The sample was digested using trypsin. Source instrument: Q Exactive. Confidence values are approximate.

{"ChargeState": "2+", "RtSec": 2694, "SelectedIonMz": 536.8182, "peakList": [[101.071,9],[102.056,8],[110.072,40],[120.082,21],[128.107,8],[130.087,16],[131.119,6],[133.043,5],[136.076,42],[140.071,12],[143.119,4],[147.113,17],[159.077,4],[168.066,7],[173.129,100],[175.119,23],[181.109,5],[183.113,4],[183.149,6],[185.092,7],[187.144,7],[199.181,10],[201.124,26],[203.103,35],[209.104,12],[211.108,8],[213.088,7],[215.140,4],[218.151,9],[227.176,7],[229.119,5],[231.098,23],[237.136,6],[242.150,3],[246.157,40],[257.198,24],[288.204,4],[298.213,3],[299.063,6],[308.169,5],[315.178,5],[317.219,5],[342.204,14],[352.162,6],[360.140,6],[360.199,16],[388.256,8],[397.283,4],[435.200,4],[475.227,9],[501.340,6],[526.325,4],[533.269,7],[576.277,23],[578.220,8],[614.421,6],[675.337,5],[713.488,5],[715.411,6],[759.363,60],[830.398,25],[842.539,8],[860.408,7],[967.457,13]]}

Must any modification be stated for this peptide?
No, nothing to report.

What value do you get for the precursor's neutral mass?
1071.622 Da, where the mass equals 2 times (m/z − 1.00728).

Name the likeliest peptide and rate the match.
TEEVLLAVAK 0.99

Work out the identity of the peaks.
147.113 (y1), 218.151 (y2), 317.219 (y3), 388.256 (y4), 501.340 (y5), 614.421 (y6), 713.488 (y7), 842.539 (y8), 231.098 (b2), 360.140 (b3), 130.087 (y1-17), 201.124 (y2-17), 213.088 (b2-18), 203.103 (a2), 242.150 (AVA internal), 298.213 (LLA internal), 342.204 (EVL internal), 397.283 (VLLA internal), 102.056 (imm(E))
Further peaks fit a co-eluting peptide: SILLDVHAPEATDAR, 3+, precursor 536.62. Ions: 175.119 (y1), 246.157 (y2), 533.269 (y5), 759.363 (y7), 830.398 (y8), 967.457 (y9)